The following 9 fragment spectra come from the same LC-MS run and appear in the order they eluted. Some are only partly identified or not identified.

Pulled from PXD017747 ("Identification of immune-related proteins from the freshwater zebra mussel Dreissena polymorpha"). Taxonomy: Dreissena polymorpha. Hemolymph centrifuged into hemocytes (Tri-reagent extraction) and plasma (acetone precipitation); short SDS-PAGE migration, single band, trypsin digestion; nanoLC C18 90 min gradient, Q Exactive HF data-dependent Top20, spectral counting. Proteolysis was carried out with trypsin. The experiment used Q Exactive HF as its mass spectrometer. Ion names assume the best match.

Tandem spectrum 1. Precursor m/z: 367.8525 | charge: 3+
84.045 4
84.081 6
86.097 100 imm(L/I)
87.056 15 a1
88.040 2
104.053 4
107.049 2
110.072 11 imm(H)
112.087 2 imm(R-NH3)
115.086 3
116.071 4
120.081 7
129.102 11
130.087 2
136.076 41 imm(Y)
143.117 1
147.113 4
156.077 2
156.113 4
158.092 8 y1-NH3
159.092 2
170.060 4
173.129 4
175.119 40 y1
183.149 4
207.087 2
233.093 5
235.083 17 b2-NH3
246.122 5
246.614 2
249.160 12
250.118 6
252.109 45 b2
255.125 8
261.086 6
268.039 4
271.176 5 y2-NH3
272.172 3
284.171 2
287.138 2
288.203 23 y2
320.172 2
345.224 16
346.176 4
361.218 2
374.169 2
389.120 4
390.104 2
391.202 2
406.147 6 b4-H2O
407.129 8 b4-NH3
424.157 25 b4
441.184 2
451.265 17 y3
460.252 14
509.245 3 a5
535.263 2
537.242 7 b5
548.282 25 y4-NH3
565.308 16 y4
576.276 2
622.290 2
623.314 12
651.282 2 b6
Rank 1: NHN(+0.98)GINYLR - 95%
Share of listed intensity explained: 69%
Species: Dreissena polymorpha
Observed mass: 1100.536 Da

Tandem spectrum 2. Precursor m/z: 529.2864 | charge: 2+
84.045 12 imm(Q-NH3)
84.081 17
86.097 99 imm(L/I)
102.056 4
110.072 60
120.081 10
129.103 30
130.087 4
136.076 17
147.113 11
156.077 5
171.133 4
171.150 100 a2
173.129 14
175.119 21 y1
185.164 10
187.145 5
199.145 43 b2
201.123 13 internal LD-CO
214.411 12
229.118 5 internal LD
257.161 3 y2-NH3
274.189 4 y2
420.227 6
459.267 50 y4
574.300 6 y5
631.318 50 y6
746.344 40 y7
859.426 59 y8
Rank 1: VVLDGN(+0.98)GQVR - 98%
Share of listed intensity explained: 71%
Observed mass: 1056.558 Da

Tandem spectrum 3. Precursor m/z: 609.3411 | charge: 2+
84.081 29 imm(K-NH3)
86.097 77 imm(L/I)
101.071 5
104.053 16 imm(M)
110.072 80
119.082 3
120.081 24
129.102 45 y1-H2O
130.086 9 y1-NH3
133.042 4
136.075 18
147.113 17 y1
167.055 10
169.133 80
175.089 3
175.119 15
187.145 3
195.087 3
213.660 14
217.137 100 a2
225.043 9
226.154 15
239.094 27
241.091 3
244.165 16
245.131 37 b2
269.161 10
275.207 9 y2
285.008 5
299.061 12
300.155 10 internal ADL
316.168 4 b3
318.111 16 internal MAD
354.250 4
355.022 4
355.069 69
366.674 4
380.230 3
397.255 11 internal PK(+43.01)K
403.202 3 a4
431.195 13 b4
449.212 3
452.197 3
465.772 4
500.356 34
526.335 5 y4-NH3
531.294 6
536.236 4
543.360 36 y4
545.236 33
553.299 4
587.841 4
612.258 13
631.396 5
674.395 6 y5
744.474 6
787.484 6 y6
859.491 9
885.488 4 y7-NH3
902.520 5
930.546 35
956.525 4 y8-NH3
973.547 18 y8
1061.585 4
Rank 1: IMADLMPK(+43.01)KK - 85% / other - 15%
Share of listed intensity explained: 43%
Species: Dreissena polymorpha
Observed mass: 1216.668 Da

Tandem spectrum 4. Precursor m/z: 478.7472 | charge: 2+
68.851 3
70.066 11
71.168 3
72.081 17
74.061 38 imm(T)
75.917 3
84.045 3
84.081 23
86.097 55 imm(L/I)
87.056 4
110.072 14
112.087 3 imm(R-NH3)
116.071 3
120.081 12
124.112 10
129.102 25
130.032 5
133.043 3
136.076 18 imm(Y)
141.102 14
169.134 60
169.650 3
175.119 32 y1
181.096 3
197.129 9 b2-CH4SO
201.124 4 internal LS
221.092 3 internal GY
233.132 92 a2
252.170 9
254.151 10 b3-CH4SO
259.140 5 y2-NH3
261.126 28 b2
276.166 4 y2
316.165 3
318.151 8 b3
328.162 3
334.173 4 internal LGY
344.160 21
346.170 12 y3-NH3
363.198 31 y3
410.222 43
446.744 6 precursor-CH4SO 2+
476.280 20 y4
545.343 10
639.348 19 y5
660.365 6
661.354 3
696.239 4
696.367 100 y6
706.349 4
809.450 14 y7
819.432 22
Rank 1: M(+15.99)LGYLSTR - 99%
Share of listed intensity explained: 60%
Species: Dreissena polymorpha
Observed mass: 955.480 Da
Cleavage: one end was not made by the enzyme

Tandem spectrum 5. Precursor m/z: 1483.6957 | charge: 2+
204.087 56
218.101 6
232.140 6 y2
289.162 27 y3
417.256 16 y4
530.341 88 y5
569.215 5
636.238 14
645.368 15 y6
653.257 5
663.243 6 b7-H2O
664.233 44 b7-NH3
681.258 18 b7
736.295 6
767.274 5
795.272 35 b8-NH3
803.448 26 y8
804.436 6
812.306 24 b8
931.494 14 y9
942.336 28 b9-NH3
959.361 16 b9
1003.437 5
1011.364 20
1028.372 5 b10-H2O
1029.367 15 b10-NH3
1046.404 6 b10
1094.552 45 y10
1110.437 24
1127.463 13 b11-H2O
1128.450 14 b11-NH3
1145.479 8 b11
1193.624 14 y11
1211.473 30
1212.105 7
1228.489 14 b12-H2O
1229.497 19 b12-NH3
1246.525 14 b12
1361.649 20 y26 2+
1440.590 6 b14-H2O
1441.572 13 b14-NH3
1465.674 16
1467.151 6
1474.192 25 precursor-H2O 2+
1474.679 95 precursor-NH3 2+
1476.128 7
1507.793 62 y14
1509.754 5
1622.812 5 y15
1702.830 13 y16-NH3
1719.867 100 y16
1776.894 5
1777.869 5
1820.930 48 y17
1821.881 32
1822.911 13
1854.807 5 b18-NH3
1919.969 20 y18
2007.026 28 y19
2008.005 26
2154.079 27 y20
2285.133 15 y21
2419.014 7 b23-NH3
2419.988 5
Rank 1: QDGGGEHMFSVTPDNSLVYQSADLKGGR with an M+1 precursor - 99%
Share of listed intensity explained: 77%
Species: Dreissena polymorpha
Observed mass: 2965.377 Da (M+1 peak)

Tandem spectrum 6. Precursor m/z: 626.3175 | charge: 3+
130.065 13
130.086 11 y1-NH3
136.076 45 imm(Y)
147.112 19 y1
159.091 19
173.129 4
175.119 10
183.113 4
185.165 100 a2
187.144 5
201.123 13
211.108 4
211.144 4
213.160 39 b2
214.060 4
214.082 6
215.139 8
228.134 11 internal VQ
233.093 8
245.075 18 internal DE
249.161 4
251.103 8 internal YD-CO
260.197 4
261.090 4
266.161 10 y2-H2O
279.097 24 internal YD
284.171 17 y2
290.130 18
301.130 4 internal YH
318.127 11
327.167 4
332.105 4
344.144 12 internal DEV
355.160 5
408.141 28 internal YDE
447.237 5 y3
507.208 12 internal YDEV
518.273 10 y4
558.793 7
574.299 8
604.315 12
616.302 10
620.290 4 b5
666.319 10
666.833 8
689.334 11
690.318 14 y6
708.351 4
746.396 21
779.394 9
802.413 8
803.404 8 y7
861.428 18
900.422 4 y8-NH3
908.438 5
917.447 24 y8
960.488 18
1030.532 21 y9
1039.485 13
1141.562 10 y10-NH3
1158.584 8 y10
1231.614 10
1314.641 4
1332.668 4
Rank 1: VIYDEVQLNLGN(+0.98)AYHK - 90% / VIYDEVQLN(+0.98)LGNAYHK - 5%
Share of listed intensity explained: 58%
Observed mass: 1875.931 Da

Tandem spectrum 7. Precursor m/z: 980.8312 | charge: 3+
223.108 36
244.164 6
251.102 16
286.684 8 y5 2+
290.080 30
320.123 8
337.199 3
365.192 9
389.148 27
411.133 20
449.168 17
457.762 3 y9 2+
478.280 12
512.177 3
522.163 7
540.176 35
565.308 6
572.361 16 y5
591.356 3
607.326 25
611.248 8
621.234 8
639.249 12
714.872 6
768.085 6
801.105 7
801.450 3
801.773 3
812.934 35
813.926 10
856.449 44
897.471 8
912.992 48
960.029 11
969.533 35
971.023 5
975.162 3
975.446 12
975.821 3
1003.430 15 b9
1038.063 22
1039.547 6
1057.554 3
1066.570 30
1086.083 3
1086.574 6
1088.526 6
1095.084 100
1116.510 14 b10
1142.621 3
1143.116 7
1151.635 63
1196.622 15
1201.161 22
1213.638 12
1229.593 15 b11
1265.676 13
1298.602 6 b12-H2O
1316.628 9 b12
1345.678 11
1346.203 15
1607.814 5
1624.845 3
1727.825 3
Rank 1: AYC(+57.02)EVLGGH(+15.99)LLSPVSHSMAAAAEGALRR with an M+1 precursor - 40% / other - 60%
Observed mass: 2939.472 Da (M+1 peak)

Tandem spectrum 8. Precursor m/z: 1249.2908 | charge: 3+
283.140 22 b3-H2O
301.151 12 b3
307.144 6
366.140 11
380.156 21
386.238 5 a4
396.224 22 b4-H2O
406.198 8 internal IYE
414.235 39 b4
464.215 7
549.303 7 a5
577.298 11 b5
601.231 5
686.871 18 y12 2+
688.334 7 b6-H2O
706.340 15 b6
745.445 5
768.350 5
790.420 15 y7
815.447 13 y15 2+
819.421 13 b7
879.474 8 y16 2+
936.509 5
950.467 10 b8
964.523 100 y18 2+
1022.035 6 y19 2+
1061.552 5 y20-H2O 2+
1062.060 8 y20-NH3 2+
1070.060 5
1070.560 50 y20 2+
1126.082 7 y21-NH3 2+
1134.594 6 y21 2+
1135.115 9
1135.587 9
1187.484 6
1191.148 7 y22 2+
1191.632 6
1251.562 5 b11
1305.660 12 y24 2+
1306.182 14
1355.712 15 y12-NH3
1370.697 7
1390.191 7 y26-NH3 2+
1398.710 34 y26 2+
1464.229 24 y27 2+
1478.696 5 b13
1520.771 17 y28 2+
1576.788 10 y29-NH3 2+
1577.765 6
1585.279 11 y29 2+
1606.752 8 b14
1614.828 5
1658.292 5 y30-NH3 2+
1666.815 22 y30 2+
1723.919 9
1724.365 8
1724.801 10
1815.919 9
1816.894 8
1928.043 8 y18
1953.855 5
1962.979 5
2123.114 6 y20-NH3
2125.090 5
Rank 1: GDKIYELMGEDNLQPN(+0.98)GIQGSLPLSERPALGNYR - 99%
Share of listed intensity explained: 76%
Species: Dreissena polymorpha
Observed mass: 3744.851 Da

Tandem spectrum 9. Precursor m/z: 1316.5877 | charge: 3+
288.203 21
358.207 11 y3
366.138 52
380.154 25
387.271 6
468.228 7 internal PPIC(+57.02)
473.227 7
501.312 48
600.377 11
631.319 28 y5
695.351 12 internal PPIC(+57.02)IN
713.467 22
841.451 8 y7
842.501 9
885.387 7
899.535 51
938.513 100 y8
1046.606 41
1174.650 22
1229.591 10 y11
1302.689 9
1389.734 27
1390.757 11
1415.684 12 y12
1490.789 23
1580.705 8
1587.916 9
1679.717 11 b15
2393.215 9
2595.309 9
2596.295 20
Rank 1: FTC(+57.02)DTGYVLHGAEEVQC(+57.02)FGNNMWSGM(+15.99)PPIC(+57.02)INPK with an M+2 precursor - 55% / other - 45%
Observed mass: 3946.741 Da (M+2 peak)